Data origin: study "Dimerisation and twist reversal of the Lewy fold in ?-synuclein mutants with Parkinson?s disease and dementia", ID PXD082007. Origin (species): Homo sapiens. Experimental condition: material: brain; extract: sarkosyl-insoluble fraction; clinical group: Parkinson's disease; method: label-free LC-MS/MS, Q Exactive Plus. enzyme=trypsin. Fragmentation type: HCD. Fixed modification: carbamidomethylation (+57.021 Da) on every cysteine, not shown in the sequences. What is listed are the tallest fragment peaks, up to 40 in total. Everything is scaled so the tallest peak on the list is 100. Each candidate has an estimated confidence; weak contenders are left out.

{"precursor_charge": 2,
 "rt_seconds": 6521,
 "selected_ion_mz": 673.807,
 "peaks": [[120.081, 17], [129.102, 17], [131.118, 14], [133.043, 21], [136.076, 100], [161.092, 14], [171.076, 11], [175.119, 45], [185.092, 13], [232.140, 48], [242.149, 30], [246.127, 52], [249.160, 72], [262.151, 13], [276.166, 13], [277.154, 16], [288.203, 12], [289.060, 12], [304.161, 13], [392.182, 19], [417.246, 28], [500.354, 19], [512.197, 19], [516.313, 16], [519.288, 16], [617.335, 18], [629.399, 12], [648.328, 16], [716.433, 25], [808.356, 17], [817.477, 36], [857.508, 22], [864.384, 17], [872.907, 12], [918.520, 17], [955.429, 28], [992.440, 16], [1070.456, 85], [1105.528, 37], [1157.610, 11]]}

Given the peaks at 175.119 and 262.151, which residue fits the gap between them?
Observed 87.032, residue mass 87.032, matched to serine (S).

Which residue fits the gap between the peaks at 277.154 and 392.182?
A difference of 115.028 is observed; it matches aspartate (D), residue mass 115.027.

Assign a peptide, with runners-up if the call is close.
* YIDFCESGLSR: 99%

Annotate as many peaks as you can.
175.119 y1, 262.151 y2, 519.288 y5, 648.328 y6, 808.356 y7, 955.429 y8, 1070.456 y9, 277.154 b2, 392.182 b3, 249.160 a2, 120.081 Imm-F, 133.043 Imm-C(cam), 136.076 Imm-Y